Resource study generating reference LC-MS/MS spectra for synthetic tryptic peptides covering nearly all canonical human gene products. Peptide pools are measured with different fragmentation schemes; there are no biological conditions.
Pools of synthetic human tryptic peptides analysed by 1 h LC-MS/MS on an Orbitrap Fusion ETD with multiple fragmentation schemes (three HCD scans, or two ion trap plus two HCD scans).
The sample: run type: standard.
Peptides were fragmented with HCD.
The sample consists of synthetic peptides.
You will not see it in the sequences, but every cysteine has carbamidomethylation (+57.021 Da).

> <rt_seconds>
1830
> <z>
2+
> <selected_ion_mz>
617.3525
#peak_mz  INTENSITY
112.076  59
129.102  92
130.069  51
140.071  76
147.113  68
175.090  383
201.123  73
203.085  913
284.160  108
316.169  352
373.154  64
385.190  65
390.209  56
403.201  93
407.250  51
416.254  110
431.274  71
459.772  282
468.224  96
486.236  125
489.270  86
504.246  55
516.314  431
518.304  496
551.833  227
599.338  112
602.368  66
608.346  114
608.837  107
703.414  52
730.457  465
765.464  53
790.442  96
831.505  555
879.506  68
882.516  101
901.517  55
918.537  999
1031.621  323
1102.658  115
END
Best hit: MALSTIVSQRK
Confidence in the match: 0.99
Modifications: none
Chemical formula: C52H96N16O16S
Monoisotopic mass: 1232.6911 Da
Precursor error: -0.5 ppm
Share of listed intensity explained: 85%
Bonds covered: 8 of 10
Order not shown by the fragments: I6-V7, Q9-R10
Fragment ions:
| m/z | ion |
|---|---|
| 918.537 | y8 |
| 203.085 | b2 |
| 831.505 | y7 |
| 518.304 | y4 |
| 730.457 | y6 |
| 516.314 | y9(2+) |
| 175.090 | a2 |
| 316.169 | b3 |
| 1031.621 | y9 |
| 459.772 | y8(2+) |
| 551.833 | y10(2+) |
| 486.236 | b5-H2O |
| 1102.658 | y10 |
| 608.346 | prec-H2O(2+) |
| 416.254 | y7(2+) |
| 608.837 | prec-NH3(2+) |
| 403.201 | b4 |
| 129.102 | y1-H2O |
| 201.123 | int. LS |
| 431.274 | y3 |
| 147.113 | y1 |
| 385.190 | b4-H2O |
| 504.246 | b5 |
| 901.517 | y8-NH3 |
| 407.250 | y7-H2O(2+) |